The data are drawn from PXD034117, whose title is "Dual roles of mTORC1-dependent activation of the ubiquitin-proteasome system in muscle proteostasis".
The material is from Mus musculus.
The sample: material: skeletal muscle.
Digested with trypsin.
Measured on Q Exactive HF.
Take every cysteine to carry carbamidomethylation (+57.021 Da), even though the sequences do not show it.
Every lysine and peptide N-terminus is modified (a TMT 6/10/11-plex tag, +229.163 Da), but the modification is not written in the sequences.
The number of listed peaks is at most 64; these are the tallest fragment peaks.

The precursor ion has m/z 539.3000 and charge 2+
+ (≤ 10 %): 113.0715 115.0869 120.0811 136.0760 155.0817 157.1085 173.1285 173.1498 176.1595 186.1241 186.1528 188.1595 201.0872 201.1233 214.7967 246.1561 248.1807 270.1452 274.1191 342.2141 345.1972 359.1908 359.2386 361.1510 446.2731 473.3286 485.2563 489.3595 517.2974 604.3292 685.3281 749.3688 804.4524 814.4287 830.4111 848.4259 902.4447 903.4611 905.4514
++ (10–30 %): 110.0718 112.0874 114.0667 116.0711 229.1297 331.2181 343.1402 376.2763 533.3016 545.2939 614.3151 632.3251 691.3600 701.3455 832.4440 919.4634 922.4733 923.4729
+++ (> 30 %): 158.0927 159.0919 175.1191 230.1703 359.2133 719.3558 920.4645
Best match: EWSSLAR
Reliability: 0.99
PTMs: only the fixed ones
Molecular formula: C45[13C]4H77N12[15N]O14
Calculated mass: 1076.5817 Da
Mass error: +3.4 ppm
Bonds covered: 6 of 6
From protein: AMP deaminase 3 (Ampd3, O08739)
Position in protein: 448-454
Order taken from the database: none
Matched peaks: 175.12 (y1+) | 230.17 (whole tag) | 719.36 (b4+) | 359.21 (b1+) | 158.09 (y1-NH3+) | 159.09 (Imm-W) | 701.35 (b4-H2O+) | 632.33 (b3+) | 331.22 (a1+) | 229.13 (y2-NH3+) | 545.29 (b2+) | 691.36 (a4+) | 614.32 (b3-H2O+) | 832.44 (b5+) | 112.09 (Imm-R-NH3) | 533.30 (y5+) | 343.14 (internal-WSS-H2O) | 814.43 (b5-H2O+) | 246.16 (y2+) | 446.27 (y4+) | 157.11 (y1-H2O+) | 342.21 (y3-NH3+) | 517.30 (a2+) | 604.33 (a3+) | 173.13 (internal-SL-CO) | 359.24 (y3+) | 361.15 (internal-WSS) | 274.12 (internal-WS) | 201.12 (internal-SL) | 359.19 (internal-SSLA)